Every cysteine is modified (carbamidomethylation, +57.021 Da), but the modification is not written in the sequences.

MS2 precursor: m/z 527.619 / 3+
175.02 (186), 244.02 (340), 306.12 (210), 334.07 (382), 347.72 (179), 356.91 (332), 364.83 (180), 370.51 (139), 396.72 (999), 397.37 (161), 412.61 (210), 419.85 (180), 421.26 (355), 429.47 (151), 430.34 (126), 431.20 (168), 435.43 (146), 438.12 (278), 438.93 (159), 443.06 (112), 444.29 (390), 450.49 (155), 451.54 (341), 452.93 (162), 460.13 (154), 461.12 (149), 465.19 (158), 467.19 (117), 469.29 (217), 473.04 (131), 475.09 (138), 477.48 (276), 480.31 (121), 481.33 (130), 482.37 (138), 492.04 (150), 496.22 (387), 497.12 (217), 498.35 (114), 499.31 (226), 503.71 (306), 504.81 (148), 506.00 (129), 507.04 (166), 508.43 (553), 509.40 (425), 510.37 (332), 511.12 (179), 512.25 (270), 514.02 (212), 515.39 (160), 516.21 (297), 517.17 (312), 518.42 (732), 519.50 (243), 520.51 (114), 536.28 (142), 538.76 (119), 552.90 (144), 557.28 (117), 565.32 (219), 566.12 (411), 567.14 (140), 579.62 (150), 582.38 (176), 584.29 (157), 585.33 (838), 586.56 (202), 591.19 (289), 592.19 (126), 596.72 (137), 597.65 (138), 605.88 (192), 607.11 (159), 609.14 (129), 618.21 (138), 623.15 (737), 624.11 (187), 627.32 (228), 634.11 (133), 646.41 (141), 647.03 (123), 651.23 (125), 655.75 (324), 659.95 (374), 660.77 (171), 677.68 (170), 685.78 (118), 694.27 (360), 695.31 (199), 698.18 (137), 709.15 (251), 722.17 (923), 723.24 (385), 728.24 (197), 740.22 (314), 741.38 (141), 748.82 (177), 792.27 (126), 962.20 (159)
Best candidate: IDRLEIFQDYIR (99%)
Elemental formula: C72H113N19O21; Intensity explained: 14%; Cleavages seen: 5 of 11; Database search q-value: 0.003; Residues whose order the peaks leave open: I1-E5, D9-I11
Peak labels: 508.43 b8 2+, 566.12 y4, 444.29 b7 2+, 694.27 y5, 421.26 y6 2+, 740.22 b6, 627.32 b5, 695.31 y5 M+1, 175.02 y1, 741.38 b6 M+1, 567.14 y4 M+1

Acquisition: Protease used: trypsin. Fragmentation method: CID. The fragment scans are low resolution (about ±0.5 m/z).